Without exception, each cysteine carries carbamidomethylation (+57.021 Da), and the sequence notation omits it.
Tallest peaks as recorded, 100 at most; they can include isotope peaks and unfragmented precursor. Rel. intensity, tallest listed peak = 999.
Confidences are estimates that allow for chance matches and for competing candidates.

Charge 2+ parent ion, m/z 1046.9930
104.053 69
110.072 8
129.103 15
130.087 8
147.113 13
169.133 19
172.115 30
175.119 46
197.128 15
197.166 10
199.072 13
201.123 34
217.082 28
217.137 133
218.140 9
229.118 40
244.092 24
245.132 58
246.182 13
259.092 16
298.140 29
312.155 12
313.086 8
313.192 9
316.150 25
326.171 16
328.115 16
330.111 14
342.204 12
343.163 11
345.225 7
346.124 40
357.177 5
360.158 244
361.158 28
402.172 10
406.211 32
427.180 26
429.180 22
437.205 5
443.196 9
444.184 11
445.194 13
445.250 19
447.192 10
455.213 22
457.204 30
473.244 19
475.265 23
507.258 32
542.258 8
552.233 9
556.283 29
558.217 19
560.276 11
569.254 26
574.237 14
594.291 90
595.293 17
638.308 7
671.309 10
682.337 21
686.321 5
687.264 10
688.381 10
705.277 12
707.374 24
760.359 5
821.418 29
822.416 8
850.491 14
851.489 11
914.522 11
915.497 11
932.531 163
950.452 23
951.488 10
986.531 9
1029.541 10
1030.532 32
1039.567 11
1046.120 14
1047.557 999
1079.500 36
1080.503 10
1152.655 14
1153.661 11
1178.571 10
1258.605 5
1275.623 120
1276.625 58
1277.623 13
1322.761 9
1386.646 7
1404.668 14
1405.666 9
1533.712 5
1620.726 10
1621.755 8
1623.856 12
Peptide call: MIDLSEEPVEENISTCVK (0.99)
Modified residues: only the fixed ones; Calculated mass: 2091.9704 Da; Mass error: +0.5 ppm; Explained intensity: 48%; Cleavages seen: 16 of 17; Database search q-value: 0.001; Stretches of unproven order: M1-I2
Marked peaks: 104.053 [immonium M], 129.103 [y1-H2O+], 130.087 [y1-NH3+], 147.113 [y1+], 169.133 [internal PV-CO], 197.128 [internal PV], 199.072 [internal SE-H2O], 201.123 [internal LS], 217.082 [internal SE], 217.137 [a2+], 218.140 [a2+ 13C], 229.118 [internal ID], 244.092 [internal EN], 245.132 [b2+], 246.182 [y2+], 259.092 [internal EE], 298.140 [internal DLS-H2O], 316.150 [internal DLS], 326.171 [internal EPV], 328.115 [internal SEE-H2O], 342.204 [internal IDL], 346.124 [internal SEE], 357.177 [internal ENI], 360.158 [b3+], 361.158 [b3+ 13C], 406.211 [y3+], 445.194 [internal DLSE], 445.250 [a4+], 455.213 [internal EEPV], 473.244 [b4+], 507.258 [y4+], 542.258 [b5-H2O+], 560.276 [b5+], 569.254 [internal PVEEN], 594.291 [y5+], 595.293 [y5+ 13C], 638.308 [y11++], 671.309 [b6-H2O+], 682.337 [internal PVEENI], 707.374 [y6+], 821.418 [y7+], 822.416 [y7+ 13C], 950.452 [y8+], 1079.500 [y9+], 1080.503 [y9+ 13C], 1178.571 [y10+], 1258.605 [y11-NH3+], 1275.623 [y11+], 1276.625 [y11+ 13C], 1277.623 [y11+ 13C2], 1386.646 [y12-H2O+], 1404.668 [y12+], 1405.666 [y12+ 13C], 1533.712 [y13+], 1620.726 [y14+]

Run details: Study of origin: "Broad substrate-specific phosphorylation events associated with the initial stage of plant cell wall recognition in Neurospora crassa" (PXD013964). Species: Neurospora crassa. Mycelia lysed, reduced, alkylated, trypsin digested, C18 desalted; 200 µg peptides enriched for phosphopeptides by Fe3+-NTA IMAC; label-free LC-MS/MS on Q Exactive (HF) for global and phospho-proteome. Recorded for this sample: strain: FGSC 2489; genotype: wild type; medium: Vogel's salts, pre-grown on 2% sucrose; treatment: glucomannodextrins; dose: 2 mM; time: 2 minute. The proteins had been digested by trypsin.